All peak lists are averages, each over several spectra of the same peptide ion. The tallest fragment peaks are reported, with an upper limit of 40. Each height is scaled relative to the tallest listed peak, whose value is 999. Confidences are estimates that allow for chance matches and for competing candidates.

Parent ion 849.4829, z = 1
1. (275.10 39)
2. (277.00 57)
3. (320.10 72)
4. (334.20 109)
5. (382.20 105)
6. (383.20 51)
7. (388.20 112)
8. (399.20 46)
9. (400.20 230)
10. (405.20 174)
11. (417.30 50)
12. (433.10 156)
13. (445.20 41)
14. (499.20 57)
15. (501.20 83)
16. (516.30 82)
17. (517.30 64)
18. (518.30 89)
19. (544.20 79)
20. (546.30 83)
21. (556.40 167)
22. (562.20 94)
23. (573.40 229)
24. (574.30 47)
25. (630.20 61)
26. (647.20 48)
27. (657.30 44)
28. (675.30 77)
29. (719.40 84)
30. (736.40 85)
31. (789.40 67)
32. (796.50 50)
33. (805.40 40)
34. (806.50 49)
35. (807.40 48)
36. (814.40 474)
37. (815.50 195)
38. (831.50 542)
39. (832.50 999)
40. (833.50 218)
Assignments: parent-NH3 832.50, parent-H2O 831.50, y3-NH3 400.20, y5 573.40, a4 405.20, b4 433.10, b3 334.20, a5 518.30, y6 736.40, y6-NH3 719.40, b5 546.30, y4 516.30, y5 isotope 574.30, b6-H2O 657.30
Ranked matches: {"IYGVLER": 0.99}
Modifications: none
Monoisotopic mass: 848.4756 Da
Matched intensity: 55%

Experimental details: The sample was prepared from Escherichia coli. The experiment used CID for fragmentation. MS2 resolution: low (0.5 m/z tolerance).